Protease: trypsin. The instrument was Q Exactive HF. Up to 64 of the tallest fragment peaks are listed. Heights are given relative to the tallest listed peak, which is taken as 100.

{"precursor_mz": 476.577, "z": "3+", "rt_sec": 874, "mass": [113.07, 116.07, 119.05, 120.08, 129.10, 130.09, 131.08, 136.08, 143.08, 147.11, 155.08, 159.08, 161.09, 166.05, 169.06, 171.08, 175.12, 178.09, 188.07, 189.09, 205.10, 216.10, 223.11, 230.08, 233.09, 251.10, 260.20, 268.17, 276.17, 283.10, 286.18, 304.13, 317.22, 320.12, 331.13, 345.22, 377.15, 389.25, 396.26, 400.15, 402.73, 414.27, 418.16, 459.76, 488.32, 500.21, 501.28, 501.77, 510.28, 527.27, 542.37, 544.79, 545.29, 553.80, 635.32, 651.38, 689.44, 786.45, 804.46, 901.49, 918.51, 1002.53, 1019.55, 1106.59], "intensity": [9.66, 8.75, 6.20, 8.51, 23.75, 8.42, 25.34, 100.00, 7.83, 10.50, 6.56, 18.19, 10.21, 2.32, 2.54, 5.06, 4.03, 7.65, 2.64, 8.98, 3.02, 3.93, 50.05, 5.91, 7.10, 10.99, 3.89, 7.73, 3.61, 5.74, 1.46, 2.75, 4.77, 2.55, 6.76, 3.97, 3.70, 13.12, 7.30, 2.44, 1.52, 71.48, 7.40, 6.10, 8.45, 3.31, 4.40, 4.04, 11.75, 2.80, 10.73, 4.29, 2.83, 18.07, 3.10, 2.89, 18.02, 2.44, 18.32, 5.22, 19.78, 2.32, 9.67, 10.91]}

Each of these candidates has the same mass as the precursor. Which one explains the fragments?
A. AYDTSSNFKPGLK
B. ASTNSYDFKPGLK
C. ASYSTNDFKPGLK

ASYSTNDFKPGLK (C). Count of matched b and y ions: 7 for A, 11 for B and 17 for C.

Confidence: near certain
Peak labels:
* 120.08 = imm F
* 129.10 = y(1)-H2O
* 130.09 = y(1)-NH3
* 131.08 = a(2)
* 136.08 = imm Y
* 147.11 = y(1)
* 155.08 = PG internal
* 159.08 = b(2)
* 161.09 = ST-CO internal
* 171.08 = ST-H2O internal
* 189.09 = ST internal
* 216.10 = TN internal
* 223.11 = SY-CO internal
* 230.08 = ND internal
* 233.09 = SY-H2O internal
* 251.10 = SY internal
* 260.20 = y(2)
* 268.17 = PGL internal
* 276.17 = FK internal
* 304.13 = b(3)-H2O
* 317.22 = y(3)
* 331.13 = TND internal
* 345.22 = y(6)^2+
* 377.15 = NDF internal
* 396.26 = y(4)-H2O
* 402.73 = y(7)^2+
* 414.27 = y(4)
* 418.16 = STND internal
* 459.76 = y(8)^2+
* 501.28 = y(9)-H2O^2+
* 501.77 = y(9)-NH3^2+
* 510.28 = y(9)^2+
* 542.37 = y(5)
* 544.79 = y(10)-H2O^2+
* 545.29 = y(10)-NH3^2+
* 553.80 = y(10)^2+
* 635.32 = y(11)^2+
* 689.44 = y(6)
* 786.45 = y(7)-H2O
* 804.46 = y(7)
* 901.49 = y(8)-NH3
* 918.51 = y(8)
* 1002.53 = y(9)-NH3
* 1019.55 = y(9)
* 1106.59 = y(10)